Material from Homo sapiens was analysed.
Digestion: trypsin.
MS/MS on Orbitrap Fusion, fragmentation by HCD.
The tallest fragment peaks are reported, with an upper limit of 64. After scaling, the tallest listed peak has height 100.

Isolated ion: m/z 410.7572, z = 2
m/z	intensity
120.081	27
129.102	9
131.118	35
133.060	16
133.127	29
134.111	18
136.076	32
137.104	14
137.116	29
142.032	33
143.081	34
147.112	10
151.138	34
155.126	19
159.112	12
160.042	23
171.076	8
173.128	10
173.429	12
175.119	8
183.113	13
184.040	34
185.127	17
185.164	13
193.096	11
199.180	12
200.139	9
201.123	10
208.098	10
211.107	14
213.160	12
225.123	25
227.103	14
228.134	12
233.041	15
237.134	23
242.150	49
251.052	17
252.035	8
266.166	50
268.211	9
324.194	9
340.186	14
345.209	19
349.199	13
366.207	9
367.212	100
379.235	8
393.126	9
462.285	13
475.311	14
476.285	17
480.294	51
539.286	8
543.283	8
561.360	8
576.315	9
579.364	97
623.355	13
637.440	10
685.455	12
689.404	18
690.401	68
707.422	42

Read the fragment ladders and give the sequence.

Precursor m/z 410.7572 at 2+ works out to 819.500 Da neutral mass.

In the y series, reading runs from the C-terminus and begins at water plus a proton (19.018):
y1 151.138: +132.120 = K(+4.03)
y2 266.166: +115.028 = D
y3 367.212: +101.046 = T
y4 480.294: +113.082 = L/I
y5 579.364: +99.070 = V
y6 707.422: +128.058 = Q
Intact peptide (MH+) less the final y ion: 113.09 = L/I

IQVLTDK[Label:2H(4)] matches; calculated mass 819.500 Da. Note that the steps do not separate L from I.

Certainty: near certain, 99%
Fragment ions:
  151.138 y1
  266.166 y2
  367.212 y3
  480.294 y4
  579.364 y5
  707.422 y6
  242.150 b2
  133.127 y1-H2O
  134.111 y1-NH3
  349.199 y3-H2O
  462.285 y4-H2O
  690.401 y6-NH3
  345.209 y6-H2O++
  225.123 b2-NH3
  324.194 b3-NH3
  185.164 VL-CO internal
  200.139 QV-CO internal
  213.160 VL internal
  228.134 QV internal